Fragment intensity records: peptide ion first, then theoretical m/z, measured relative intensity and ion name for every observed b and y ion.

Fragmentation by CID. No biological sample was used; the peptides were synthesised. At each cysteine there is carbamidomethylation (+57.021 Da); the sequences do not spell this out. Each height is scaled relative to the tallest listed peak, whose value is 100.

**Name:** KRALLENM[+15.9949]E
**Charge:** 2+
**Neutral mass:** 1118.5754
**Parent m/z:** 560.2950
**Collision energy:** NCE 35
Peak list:
711.451:100.0 [b6]
486.768:81.2 [b8^2+]
538.181:62.5 [y4]
469.325:50.0 [b4]
582.409:50.0 [b5]
825.494:50.0 [b7]
409.139:37.5 [y3]
496.247:37.5 [y8^2+]
295.096:31.2 [y2]
413.251:18.8 [b7^2+]
235.166:12.5 [b4^2+]
651.265:12.5 [y5]
991.488:12.5 [y8]
285.203:6.2 [b2]
835.387:6.2 [y7]
972.530:6.2 [b8]

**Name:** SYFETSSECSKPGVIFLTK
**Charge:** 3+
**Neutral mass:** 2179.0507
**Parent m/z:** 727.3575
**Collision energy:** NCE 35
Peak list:
965.485:100.0 [y17^2+]
827.429:31.0 [y15^2+]
891.951:30.0 [y16^2+]
966.956:28.0 [b17^2+]
874.540:18.0 [y8]
777.487:12.0 [y7]
776.906:9.0 [y14^2+]
437.773:8.0 [y8^2+]
251.103:5.0 [b2]
715.293:5.0 [b6]
628.261:4.0 [b5]
689.874:4.0 [y12^2+]
398.171:3.0 [b3]
527.214:3.0 [b4]
625.352:3.0 [y11^2+]
653.766:3.0 [b11^2+]
780.338:3.0 [b14^2+]
1306.526:3.0 [b11]
733.390:2.0 [y13^2+]
1178.431:2.0 [b10]
501.821:1.0 [y9^2+]

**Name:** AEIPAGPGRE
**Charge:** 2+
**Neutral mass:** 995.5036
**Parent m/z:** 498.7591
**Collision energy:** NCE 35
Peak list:
683.347:100.0 [y7]
342.177:44.0 [y7^2+]
314.171:30.0 [b3]
398.719:24.0 [y8^2+]
201.087:23.0 [b2]
482.261:9.0 [b5]
515.257:8.0 [y5]
796.431:6.0 [y8]
458.236:5.0 [y4]
539.282:4.0 [b6]
411.224:3.0 [b4]
425.233:3.0 [b9^2+]
586.294:3.0 [y6]
463.241:2.0 [y9^2+]